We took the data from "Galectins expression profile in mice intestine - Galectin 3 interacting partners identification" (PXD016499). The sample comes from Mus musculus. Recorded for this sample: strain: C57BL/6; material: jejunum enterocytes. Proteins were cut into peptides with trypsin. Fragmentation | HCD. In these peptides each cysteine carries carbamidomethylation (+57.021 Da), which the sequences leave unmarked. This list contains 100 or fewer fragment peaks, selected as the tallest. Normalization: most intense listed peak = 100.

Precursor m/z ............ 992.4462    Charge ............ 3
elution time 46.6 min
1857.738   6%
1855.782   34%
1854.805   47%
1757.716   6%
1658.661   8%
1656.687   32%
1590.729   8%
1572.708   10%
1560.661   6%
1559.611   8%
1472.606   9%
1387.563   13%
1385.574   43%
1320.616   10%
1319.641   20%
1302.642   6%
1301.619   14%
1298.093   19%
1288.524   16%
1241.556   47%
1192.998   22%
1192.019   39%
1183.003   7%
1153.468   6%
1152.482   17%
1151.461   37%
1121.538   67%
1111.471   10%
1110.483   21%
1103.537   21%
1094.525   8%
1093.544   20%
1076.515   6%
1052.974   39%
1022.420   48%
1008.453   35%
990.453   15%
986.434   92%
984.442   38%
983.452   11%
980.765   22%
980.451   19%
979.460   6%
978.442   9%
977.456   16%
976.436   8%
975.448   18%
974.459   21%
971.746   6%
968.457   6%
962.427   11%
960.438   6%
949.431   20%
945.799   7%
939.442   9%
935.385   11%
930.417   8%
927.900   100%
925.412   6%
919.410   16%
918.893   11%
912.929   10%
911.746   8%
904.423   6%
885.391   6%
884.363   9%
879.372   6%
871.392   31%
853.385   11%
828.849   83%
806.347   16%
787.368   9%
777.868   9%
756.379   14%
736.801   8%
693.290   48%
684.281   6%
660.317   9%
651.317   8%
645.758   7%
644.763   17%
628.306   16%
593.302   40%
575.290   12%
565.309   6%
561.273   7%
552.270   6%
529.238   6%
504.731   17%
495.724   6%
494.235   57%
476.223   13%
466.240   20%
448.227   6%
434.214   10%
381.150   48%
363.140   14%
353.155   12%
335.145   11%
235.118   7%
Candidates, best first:
  EGGHIVYDHLPTPSSPHESENEECVR [99%]
Mods: only the fixed ones
Monoisotopic mass: 2974.3152 Da
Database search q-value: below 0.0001
Source protein: Arginase-2, mitochondrial (Arg2, O08691)
Location: 328-353
Organism: Mus musculus
Neutral mass: 2974.317 Da
Order taken from the database: G3-H4, P13-S14, N21-E23, C24-R26
Annotation:
  235.118 internal PH
  353.155 a4
  363.140 b4-H2O
  381.150 b4
  434.214 y3
  466.240 a5
  476.223 b5-H2O
  494.235 b5
  495.724 b9-H2O²⁺
  504.731 b9²⁺
  529.238 internal YDHL
  552.270 b10-H2O²⁺
  561.273 b10²⁺
  565.309 a6
  575.290 b6-H2O
  593.302 b6
  644.763 y10²⁺
  651.317 b12-H2O²⁺
  660.317 b12²⁺
  684.281 y11-H2O²⁺
  693.290 y11²⁺
  736.801 y12²⁺
  806.347 y6
  828.849 y14²⁺
  853.385 b8-H2O
  871.392 b8
  879.372 y15²⁺
  912.929 b17²⁺
  918.893 y16-H2O²⁺
  927.900 y16²⁺
  930.417 y24³⁺
  935.385 y7
  949.431 y25³⁺
  968.457 b18-H2O²⁺
  975.448 y17-H2O²⁺
  977.456 b18²⁺
  984.442 y17²⁺
  986.434 prec-H2O³⁺
  990.453 b9-H2O
  1008.453 b9
  1022.420 y8
  1052.974 y18²⁺
  1093.544 a10
  1103.537 b10-H2O
  1110.483 y19²⁺
  1121.538 b10
  1151.461 y9
  1183.003 y20-H2O²⁺
  1192.019 y20²⁺
  1241.556 y21²⁺
  1288.524 y10
  1298.093 y22²⁺
  1301.619 b12-H2O
  1319.641 b12
  1385.574 y11
  1472.606 y12
  1656.687 y14
  1757.716 y15
  1854.805 y16